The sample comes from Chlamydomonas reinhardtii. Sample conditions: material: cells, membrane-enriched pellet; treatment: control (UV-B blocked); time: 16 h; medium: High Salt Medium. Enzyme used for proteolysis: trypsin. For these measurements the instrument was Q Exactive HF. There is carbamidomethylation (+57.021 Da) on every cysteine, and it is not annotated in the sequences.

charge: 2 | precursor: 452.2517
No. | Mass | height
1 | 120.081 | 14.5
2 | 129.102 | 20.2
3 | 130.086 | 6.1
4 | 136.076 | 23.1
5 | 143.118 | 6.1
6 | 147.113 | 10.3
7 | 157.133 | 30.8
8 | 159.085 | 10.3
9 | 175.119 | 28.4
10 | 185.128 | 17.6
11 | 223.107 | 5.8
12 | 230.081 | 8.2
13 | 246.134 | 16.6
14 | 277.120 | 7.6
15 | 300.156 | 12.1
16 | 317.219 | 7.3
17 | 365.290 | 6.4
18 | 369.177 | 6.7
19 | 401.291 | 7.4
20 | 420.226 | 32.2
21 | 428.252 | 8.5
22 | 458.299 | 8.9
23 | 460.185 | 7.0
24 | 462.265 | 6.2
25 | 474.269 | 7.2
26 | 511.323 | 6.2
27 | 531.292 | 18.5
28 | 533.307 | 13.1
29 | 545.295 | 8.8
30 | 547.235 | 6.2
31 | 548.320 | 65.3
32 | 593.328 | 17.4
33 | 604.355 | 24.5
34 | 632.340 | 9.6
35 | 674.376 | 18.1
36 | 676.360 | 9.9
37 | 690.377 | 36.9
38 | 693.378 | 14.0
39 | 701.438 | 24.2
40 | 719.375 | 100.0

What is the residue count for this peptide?
It contains 8 residues.

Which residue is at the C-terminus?
K (lysine).

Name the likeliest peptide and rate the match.
ALDAICLK
Reliability: 99%

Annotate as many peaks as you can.
147.113 y1 | 420.226 y3 | 533.307 y4 | 604.355 y5 | 719.375 y6 | 185.128 b2 | 300.156 b3 | 129.102 y1-H2O | 130.086 y1-NH3 | 157.133 a2 | 460.185 internal DAIC